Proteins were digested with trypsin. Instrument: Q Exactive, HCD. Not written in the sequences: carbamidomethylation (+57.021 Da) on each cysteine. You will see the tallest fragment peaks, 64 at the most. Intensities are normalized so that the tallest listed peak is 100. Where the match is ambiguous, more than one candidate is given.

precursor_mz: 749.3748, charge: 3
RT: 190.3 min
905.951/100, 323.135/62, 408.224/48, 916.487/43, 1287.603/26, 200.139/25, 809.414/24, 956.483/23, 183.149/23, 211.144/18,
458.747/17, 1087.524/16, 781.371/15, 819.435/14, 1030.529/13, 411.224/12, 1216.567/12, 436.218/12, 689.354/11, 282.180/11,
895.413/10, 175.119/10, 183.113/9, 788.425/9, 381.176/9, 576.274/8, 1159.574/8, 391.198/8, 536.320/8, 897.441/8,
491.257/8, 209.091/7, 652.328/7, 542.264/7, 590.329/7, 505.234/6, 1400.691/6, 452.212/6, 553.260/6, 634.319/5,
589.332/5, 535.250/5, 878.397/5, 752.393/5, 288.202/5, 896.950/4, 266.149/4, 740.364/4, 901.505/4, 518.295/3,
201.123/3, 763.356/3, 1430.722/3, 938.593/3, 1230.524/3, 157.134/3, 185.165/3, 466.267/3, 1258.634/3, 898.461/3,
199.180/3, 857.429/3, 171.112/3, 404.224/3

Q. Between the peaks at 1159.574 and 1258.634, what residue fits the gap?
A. Subtraction gives 99.060, which matches the residue mass of valine (V) (99.068).

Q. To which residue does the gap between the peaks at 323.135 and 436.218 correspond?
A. Peak-to-peak difference 113.083; matches leucine or isoleucine (L/I), residue mass 113.084.

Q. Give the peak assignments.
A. 175.119 y1, 183.113 int(TV-H2O), 183.149 int(IP-CO), 201.123 int(TV), 209.091 b2, 211.144 int(IP), 266.149 int(PPA), 323.135 b3, 381.176 int(PPAD), 408.224 a4, 436.218 b4, 452.212 int(PPADA), 458.747 y8²⁺, 536.320 y4, 553.260 int(PPADAT), 590.329 int(PNIPPA), 634.319 y5-NH3, 819.435 y7, 857.429 y16²⁺, 896.950 y17-H2O²⁺, 897.441 y17-NH3²⁺, 905.951 y17²⁺, 916.487 y8, 1030.529 y9, 1159.574 y10, 1258.634 y11, 1430.722 y13

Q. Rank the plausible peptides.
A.
- (-17.03)-QPNIPPADATVENPPADLFTR (almost certain)